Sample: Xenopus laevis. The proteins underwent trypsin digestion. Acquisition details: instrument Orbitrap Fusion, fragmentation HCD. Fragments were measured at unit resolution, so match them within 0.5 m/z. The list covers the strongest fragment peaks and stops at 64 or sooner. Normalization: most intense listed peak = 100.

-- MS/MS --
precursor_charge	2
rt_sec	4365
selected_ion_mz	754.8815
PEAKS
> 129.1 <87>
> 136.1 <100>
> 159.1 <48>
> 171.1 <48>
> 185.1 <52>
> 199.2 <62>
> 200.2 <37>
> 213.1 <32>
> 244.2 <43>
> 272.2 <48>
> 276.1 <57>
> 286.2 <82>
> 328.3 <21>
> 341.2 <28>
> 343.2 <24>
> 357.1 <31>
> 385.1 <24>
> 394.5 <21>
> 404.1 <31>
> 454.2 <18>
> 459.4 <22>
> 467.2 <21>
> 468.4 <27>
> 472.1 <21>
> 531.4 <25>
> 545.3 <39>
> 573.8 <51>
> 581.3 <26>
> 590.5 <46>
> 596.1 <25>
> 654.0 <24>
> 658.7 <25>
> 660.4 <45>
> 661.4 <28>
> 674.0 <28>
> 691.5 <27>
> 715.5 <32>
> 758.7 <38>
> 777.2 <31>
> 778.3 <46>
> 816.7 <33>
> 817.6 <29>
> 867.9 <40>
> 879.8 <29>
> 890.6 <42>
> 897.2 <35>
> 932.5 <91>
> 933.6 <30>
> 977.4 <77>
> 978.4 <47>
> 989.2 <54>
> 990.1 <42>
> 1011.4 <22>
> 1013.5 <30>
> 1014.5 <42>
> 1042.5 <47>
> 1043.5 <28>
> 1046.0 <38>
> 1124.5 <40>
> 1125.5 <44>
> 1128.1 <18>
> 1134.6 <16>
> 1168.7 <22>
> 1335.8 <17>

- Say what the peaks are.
  y2 (276.1) | y7 (777.2) | y8 (890.6) | y9 (977.4) | y10 (1124.5) | b2 (171.1) | b3 (286.2) | b4 (385.1) | b9 (932.5) | b9 13C (933.6) | y9 13C (978.4)

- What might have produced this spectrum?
  LGDVFSIEASVDTR
Estimated confidence: 0.99

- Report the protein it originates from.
  Zona pellucida sperm-binding protein 3 (LOC108703555, A0A8J0U2G9), residues 220 to 233.

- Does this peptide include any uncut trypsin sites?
  No, none.